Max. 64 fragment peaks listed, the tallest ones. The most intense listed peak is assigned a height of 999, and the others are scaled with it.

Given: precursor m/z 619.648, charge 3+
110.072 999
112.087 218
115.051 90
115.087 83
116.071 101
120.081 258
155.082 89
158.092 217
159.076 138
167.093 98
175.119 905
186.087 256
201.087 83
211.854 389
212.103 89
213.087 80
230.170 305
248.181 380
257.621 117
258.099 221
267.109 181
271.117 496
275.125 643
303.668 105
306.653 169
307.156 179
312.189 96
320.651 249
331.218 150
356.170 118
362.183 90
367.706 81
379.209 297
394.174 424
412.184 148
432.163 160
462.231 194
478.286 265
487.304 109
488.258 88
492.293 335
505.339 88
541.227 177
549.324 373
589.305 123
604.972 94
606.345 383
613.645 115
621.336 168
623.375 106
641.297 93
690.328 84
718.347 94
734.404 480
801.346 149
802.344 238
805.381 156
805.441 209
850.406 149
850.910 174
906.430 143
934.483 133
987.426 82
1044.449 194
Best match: (+229.16)-TFAGQAETSETSSRR
Certainty: 99%
Other possibilities: none in contention
Chemical formula: C73[13C]4H126N23[15N]O29; Calculated monoisotopic mass: 1855.9227 Da; Share of listed intensity explained: 36%; Bonds covered: 9 of 14; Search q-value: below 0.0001; Protein match: Uncharacterized protein (Synpcc7942_0843, Q31PZ5); Protein positions: 111-125; Taxon: Synechococcus elongatus; Observed mass: 1855.922 Da; Order not shown by the fragments: T8-E10, T11-R14
Identified fragments: 112.087 imm R-NH3, 120.081 imm F, 158.092 y1-NH3+, 175.119 y1+, 230.170 tag ion, 303.668 y5++, 331.218 b1+, 462.231 y8++, 478.286 b2+, 488.258 y4-NH3+, 549.324 b3+, 589.305 y5-NH3+, 606.345 b4+, 613.645 p-H2O+++, 690.328 y13++, 718.347 y6-NH3+, 734.404 b5+, 805.381 y7-NH3+, 805.441 b6+, 906.430 y8-NH3+, 934.483 b7+

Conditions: Sample origin: Synechococcus elongatus PCC 7942 = FACHB-805. Experimental condition: strain: PCC 7942. The protease here was trypsin. The data come from Q Exactive HF.